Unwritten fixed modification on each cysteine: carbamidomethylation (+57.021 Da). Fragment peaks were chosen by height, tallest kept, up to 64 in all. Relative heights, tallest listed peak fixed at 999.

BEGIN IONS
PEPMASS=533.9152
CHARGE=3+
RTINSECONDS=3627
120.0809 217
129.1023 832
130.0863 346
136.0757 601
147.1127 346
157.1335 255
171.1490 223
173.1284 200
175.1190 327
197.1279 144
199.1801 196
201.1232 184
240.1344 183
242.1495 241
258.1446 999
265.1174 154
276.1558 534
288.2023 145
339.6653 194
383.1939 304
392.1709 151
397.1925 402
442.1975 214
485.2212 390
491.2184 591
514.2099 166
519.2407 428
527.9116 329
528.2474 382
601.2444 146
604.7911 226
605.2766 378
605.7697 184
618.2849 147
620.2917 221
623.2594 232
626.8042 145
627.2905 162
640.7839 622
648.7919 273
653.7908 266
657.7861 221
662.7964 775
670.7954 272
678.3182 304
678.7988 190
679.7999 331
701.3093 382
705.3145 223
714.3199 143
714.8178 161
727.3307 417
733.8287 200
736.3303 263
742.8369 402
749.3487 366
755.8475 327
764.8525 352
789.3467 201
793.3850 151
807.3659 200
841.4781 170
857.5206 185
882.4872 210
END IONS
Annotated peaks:
258.1446	y2-H2O
129.1023	y1-H2O
662.7964	b12 2+
276.1558	y2
528.2474	prec-NH3 3+
605.2766	b11 2+
764.8525	y13 2+
130.0863	y1-NH3
147.1127	y1
679.7999	y11 2+
527.9116	prec-H2O 3+
755.8475	y13-H2O 2+
678.3182	y5
670.7954	y11-H2O 2+
653.7908	b12-H2O 2+
242.1495	b3
623.2594	y10 2+
789.3467	y6-H2O
807.3659	y6
339.6653	y5 2+
793.3850	b8
Match: AGLLGTLEEMRDEK with a calcium ion in place of two protons (+37.947 Da) (unlocalised) (confidence 0.90)
Measured neutral mass: 1598.724 Da

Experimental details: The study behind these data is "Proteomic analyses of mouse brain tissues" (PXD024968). Source organism: Mus musculus. Protein cleavage by trypsin. How were the spectra acquired? On Q Exactive HF, using HCD.